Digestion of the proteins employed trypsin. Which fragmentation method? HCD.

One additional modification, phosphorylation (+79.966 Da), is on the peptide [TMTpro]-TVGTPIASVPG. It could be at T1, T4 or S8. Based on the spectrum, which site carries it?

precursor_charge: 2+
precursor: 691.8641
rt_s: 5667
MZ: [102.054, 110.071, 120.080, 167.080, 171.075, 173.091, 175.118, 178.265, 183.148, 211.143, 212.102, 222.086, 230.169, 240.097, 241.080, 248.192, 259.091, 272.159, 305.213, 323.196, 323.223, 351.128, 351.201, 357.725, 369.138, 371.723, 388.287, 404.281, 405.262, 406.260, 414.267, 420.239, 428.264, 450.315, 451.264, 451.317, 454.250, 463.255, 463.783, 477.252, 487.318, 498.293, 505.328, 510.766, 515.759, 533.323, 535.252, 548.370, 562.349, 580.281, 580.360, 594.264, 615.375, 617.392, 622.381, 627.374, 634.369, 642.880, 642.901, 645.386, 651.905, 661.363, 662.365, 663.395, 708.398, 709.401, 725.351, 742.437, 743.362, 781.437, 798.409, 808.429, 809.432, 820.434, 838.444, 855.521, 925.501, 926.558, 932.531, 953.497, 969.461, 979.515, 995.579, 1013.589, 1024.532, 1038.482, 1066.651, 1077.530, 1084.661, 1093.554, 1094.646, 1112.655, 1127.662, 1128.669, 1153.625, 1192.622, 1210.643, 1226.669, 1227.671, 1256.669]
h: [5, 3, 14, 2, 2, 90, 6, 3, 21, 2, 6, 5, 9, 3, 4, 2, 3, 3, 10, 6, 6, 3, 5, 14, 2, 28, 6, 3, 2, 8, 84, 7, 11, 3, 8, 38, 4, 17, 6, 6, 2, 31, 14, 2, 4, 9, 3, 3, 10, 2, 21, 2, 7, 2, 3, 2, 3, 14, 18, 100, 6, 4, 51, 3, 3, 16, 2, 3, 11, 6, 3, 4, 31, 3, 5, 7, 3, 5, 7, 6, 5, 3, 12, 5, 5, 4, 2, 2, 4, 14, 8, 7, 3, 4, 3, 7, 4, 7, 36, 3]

ion(s): b1 at 406.260, b2 at 505.328 and b3 at 562.349 | fits: T4 | does not fit: T1. The ion evidence from b4 at 743.362, b6 at 953.497 and b7 at 1024.532 matches a modified T4 and not a modification on S8. [TMTpro]-TVGT[Phospho]PIASVPG, modified at T4.

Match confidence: 0.99
Marked peaks: 645.386 b4-H3PO4, 173.091 y2, 642.880 p-H3PO4^2+, 1093.554 b8-H2O, 505.328 b2, 743.362 b4, 562.349 b3, 305.213 tag ion, 406.260 b1, 1192.622 b9-H2O, 1112.655 b9-H3PO4, 855.521 b6-H3PO4, 953.497 b6, 1013.589 b8-H3PO4, 926.558 b7-H3PO4, 1024.532 b7, 1210.643 b9, 925.501 a6, 742.437 b5-H3PO4, 272.159 y3, 725.351 b4-H2O, 487.318 b2-H2O